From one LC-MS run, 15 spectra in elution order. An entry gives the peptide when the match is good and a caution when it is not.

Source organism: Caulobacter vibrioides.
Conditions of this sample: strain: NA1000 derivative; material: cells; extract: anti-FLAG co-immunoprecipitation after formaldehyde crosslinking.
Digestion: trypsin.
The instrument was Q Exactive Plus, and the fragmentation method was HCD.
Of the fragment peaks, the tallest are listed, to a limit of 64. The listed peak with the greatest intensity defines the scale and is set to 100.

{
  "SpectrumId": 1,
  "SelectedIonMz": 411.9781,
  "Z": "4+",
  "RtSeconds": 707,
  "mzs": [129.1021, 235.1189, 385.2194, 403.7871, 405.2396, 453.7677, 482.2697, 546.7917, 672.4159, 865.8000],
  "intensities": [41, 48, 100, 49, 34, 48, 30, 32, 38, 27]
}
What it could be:
1. RLDPAADPHAVKGAAR, high, 90%
PTMs: none; Organism: Caulobacter vibrioides
Peak assignments:
* 235.1189 = int. PH
* 385.2194 = b3
* 405.2396 = y8(2+)
* 453.7677 = y9(2+)
* 482.2697 = b4
* 546.7917 = y11(2+)
* 672.4159 = y7

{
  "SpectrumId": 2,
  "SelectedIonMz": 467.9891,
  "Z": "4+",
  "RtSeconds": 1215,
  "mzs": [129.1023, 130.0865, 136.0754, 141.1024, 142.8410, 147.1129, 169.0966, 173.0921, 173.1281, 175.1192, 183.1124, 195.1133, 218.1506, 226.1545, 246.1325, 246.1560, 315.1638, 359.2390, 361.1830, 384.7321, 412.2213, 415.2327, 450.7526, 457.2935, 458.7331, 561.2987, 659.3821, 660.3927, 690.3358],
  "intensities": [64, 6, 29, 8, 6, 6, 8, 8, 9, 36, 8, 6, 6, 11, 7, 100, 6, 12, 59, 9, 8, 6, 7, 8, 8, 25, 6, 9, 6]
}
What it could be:
1. PKADEPNDKAIESLDAR, high, 90%
PTMs: none; Organism: Caulobacter vibrioides
Peak assignments:
* 175.1192 = y1
* 226.1545 = b2
* 246.1560 = y2
* 315.1638 = int. KAD
* 361.1830 = y3
* 412.2213 = b4
* 561.2987 = y5
* 690.3358 = y6

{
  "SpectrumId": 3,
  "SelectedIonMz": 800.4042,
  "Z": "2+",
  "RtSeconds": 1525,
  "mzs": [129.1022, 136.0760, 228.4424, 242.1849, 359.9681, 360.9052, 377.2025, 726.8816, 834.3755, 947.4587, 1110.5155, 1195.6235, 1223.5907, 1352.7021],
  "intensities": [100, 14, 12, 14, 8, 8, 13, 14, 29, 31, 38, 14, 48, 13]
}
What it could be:
1. FREQGSEIYLKTE, high, 90%
PTMs: none; Organism: Caulobacter vibrioides
Peak assignments:
* 136.0760 = Y immonium
* 242.1849 = int. LK
* 377.2025 = y3
* 726.8816 = b12(2+)
* 834.3755 = b7
* 947.4587 = b8
* 1110.5155 = b9
* 1223.5907 = b10

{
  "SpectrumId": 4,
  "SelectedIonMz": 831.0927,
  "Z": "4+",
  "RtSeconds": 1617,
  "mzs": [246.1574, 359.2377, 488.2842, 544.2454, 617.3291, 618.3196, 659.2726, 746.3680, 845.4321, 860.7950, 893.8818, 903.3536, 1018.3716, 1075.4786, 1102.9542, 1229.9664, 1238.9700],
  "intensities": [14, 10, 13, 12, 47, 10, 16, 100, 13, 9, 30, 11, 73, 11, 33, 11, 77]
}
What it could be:
1. RASGGDDEDDVNGGDRAVDDDDDDVEEELAR, high, 90%
PTMs: none; Organism: Caulobacter vibrioides
Peak assignments:
* 246.1574 = y2
* 359.2377 = y3
* 488.2842 = y4
* 544.2454 = b6
* 617.3291 = y5
* 659.2726 = b7
* 746.3680 = y6
* 845.4321 = y7
* 893.8818 = b18(2+)
* 903.3536 = b9
* 1018.3716 = b10
* 1075.4786 = y9
* 1102.9542 = y20(2+)
* 1229.9664 = b24-H2O(2+)
* 1238.9700 = b24(2+)

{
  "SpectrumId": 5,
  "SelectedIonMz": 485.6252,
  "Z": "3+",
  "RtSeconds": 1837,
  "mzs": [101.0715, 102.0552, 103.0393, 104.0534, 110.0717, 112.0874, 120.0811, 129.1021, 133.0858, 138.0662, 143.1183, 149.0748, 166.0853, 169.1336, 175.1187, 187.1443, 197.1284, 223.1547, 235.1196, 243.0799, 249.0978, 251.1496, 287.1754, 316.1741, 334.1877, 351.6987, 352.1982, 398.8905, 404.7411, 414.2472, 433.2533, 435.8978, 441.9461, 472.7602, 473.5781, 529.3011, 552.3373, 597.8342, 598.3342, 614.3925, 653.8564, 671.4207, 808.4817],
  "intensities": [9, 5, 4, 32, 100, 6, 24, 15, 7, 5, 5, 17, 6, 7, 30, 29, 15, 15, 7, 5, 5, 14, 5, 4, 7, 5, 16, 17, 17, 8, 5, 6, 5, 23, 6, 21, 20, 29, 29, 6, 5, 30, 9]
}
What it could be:
1. TLHPVVHGGLLGVR, high, 90%
PTMs: none; Organism: Caulobacter vibrioides
Peak assignments:
* 110.0717 = H immonium
* 112.0874 = R-NH3 immonium
* 175.1187 = y1
* 187.1443 = a2
* 197.1284 = b2-H2O
* 223.1547 = int. LH-CO
* 235.1196 = int. HP
* 251.1496 = int. LH
* 334.1877 = b3-H2O
* 352.1982 = b3
* 404.7411 = y8(2+)
* 414.2472 = y12(3+)
* 433.2533 = int. HPVV
* 552.3373 = y11(2+)
* 614.3925 = y6
* 671.4207 = y7
* 808.4817 = y8

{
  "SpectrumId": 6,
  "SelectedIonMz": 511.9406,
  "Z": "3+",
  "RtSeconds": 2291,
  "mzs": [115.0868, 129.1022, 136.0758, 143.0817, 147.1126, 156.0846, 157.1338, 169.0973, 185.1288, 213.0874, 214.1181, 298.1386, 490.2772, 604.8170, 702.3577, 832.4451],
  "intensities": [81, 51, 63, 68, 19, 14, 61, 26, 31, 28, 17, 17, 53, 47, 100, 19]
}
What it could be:
1. RVFSPDPAEVAFAK, low, 60%
Peak assignments:
* 129.1022 = y1-H2O
* 147.1126 = y1
* 298.1386 = int. PAE
* 490.2772 = b4
* 702.3577 = b6
* 832.4451 = y8

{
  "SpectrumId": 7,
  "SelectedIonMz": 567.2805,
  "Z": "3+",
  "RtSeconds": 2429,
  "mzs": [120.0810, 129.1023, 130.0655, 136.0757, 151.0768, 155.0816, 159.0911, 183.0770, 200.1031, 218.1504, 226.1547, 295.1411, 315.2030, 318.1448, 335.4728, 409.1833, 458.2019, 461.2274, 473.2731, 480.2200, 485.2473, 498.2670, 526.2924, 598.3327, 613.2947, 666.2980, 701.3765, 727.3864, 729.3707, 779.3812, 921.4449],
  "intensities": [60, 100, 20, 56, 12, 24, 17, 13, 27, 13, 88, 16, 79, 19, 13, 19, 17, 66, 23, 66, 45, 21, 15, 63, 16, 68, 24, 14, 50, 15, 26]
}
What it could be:
1. AAHEAWLPGYMSAPKA, high, 90%
PTMs: none; Organism: Caulobacter vibrioides
Peak assignments:
* 136.0757 = Y immonium
* 155.0816 = int. PG
* 159.0911 = W immonium
* 218.1504 = y2
* 226.1547 = int. PK
* 315.2030 = y3
* 318.1448 = int. PGY
* 409.1833 = b4
* 461.2274 = y9(2+)
* 473.2731 = y5
* 480.2200 = b5
* 666.2980 = b6
* 779.3812 = b7
* 921.4449 = y9

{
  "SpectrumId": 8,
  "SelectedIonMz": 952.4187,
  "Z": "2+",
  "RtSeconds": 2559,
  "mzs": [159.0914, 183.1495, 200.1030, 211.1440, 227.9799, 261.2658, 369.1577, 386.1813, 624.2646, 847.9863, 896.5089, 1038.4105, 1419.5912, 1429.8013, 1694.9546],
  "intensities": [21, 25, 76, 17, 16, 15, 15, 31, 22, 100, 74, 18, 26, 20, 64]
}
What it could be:
1. AQWVYAFGGGGADGDASM(ox)K, high, 90%
PTMs: oxidation on M18; Organism: Caulobacter vibrioides
Peak assignments:
* 159.0914 = W immonium
* 200.1030 = b2
* 369.1577 = b3-NH3
* 386.1813 = b3
* 624.2646 = y6
* 1038.4105 = y12
* 1419.5912 = y15

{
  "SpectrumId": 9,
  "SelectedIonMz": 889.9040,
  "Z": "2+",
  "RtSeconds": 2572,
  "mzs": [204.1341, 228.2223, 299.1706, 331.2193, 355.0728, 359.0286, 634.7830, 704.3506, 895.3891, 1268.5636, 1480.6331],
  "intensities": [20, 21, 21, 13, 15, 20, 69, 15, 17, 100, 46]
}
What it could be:
1. LGQPDPEFEAC(cam)SPFGK, high, 90%
PTMs: carbamidomethylation on C11; Organism: Caulobacter vibrioides
Peak assignments:
* 204.1341 = y2
* 299.1706 = b3
* 634.7830 = y11(2+)
* 895.3891 = y8
* 1268.5636 = y11
* 1480.6331 = y13

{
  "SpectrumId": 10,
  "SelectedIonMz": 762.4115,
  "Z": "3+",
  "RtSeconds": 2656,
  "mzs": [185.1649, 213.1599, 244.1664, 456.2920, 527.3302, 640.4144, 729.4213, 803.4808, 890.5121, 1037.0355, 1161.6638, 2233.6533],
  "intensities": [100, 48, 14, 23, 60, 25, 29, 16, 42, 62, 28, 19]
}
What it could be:
1. IVGEDQADPAKGTISYIAPIAR, high, 90%
PTMs: none; Organism: Caulobacter vibrioides
Peak assignments:
* 185.1649 = a2
* 213.1599 = b2
* 456.2920 = y4
* 527.3302 = y5
* 640.4144 = y6
* 729.4213 = y14(2+)
* 803.4808 = y7
* 890.5121 = y8
* 1037.0355 = y20(2+)
* 1161.6638 = y11

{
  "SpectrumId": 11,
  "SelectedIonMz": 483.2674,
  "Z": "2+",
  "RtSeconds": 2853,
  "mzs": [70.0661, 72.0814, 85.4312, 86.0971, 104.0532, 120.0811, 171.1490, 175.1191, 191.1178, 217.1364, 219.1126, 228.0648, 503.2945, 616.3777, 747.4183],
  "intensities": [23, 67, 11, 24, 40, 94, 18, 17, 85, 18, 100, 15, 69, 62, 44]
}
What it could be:
1. AFMLSALGR, very high, 99%
PTMs: none; Organism: Caulobacter vibrioides
Peak assignments:
* 86.0971 = L/I immonium
* 104.0532 = M immonium
* 120.0811 = F immonium
* 175.1191 = y1
* 191.1178 = a2
* 219.1126 = b2
* 503.2945 = y5
* 616.3777 = y6
* 747.4183 = y7

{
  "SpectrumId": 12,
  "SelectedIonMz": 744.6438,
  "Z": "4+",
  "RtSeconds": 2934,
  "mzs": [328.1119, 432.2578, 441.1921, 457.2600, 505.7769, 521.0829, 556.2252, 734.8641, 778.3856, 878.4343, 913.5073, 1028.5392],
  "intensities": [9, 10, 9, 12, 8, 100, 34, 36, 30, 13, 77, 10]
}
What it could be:
1. KIAMHVAATSPLSLSPDDLDPAAIEREK, high, 90%
PTMs: none; Organism: Caulobacter vibrioides
Peak assignments:
* 328.1119 = int. PDD
* 432.2578 = y3
* 457.2600 = y8(2+)
* 505.7769 = b10(2+)
* 556.2252 = int. PDDLD
* 734.8641 = y13(2+)
* 778.3856 = y14(2+)
* 913.5073 = y8
* 1028.5392 = y9

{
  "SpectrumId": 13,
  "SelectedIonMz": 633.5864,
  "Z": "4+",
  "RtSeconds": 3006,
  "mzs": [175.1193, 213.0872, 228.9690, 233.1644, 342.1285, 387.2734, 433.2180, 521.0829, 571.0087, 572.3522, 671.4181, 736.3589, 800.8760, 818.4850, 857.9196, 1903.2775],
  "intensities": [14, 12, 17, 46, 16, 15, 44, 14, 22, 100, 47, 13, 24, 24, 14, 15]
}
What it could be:
1. IFAANRDKIDDPDEIFVGQVIR, high, 90%
PTMs: none; Organism: Caulobacter vibrioides
Peak assignments:
* 175.1193 = y1
* 213.0872 = int. DP
* 233.1644 = a2
* 342.1285 = int. PDE
* 387.2734 = y3
* 572.3522 = y5
* 671.4181 = y6
* 736.3589 = b13(2+)
* 800.8760 = b14(2+)
* 818.4850 = y7

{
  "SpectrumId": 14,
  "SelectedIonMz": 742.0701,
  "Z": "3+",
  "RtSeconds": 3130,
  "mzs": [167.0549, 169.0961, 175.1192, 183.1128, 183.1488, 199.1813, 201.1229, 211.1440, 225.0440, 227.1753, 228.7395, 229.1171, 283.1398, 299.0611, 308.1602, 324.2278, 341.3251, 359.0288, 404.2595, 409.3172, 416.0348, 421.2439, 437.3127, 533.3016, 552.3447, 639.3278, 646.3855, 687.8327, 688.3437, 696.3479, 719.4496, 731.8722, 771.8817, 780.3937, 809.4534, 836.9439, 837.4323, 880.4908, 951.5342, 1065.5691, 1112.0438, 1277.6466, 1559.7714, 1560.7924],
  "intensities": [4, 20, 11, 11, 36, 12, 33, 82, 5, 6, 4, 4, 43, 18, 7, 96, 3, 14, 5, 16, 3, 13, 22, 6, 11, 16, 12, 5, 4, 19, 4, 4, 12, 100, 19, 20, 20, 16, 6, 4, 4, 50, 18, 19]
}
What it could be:
1. EVPLLIPANPDNAAYLETKR, very high, 99%
PTMs: none; Organism: Caulobacter vibrioides
Peak assignments:
* 169.0961 = int. PA
* 175.1192 = y1
* 183.1488 = int. PL-CO
* 199.1813 = int. LL-CO
* 201.1229 = a2
* 211.1440 = int. PL
* 227.1753 = int. LL
* 229.1171 = b2
* 283.1398 = int. PAN
* 308.1602 = b3-H2O
* 324.2278 = int. PLL
* 404.2595 = y3
* 421.2439 = b4-H2O
* 437.3127 = int. PLLI
* 533.3016 = y4
* 552.3447 = b5
* 639.3278 = y11(2+)
* 646.3855 = y5
* 687.8327 = y12-NH3(2+)
* 696.3479 = y12(2+)
* 731.8722 = y13(2+)
* 771.8817 = y14-NH3(2+)
* 780.3937 = y14(2+)
* 809.4534 = y6
* 836.9439 = y15(2+)
* 880.4908 = y7
* 951.5342 = y8
* 1065.5691 = y9
* 1277.6466 = y11
* 1559.7714 = y14
* 1560.7924 = b15-H2O

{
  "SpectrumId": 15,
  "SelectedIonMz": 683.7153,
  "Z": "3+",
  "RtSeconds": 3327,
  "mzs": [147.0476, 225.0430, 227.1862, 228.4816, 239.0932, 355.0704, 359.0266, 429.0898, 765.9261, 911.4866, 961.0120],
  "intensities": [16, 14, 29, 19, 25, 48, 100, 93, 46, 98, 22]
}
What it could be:
1. KVYQAGELFPELRVPFR, low, 60%
Peak assignments:
* 765.9261 = y13(2+)
* 911.4866 = y15(2+)
* 961.0120 = y16(2+)